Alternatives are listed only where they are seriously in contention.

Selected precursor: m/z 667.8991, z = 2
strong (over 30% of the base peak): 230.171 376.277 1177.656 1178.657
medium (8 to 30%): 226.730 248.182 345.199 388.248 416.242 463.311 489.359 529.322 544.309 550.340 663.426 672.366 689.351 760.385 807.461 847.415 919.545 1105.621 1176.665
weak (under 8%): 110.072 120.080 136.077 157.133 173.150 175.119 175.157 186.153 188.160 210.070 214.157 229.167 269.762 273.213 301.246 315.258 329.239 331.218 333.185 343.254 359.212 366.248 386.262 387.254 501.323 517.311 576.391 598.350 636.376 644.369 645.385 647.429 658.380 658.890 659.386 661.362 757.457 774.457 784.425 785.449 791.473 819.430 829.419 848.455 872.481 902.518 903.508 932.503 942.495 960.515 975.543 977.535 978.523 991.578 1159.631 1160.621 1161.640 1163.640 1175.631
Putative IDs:
  (tmt)-WQQISSK(tmt) | 99%
Matched intensity: 43%
Bond coverage: 6 of 6
Measured neutral mass: 1333.784 Da
Explained peaks: tag ion = 230.171, y1 = 376.277, b1 = 416.242, y3 = 550.340, b3 = 672.366, a1 = 388.248, y6 = 919.545, b2 = 544.309, y2 = 463.311, y4 = 663.426, parent-NH3++ = 659.386, y5 = 791.473, b4 = 785.449, y6-NH3 = 902.518, b6-NH3 = 942.495, parent-H2O++ = 658.890, y5-NH3 = 774.457, a4 = 757.457, b5 = 872.481, a3 = 644.369, y6-NH3 iso1 = 903.508

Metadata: Taxonomy: Arabidopsis thaliana. Sample conditions: material: whole seedlings. Proteolysis: trypsin. Fragment spectra were generated by HCD and measured on Q Exactive.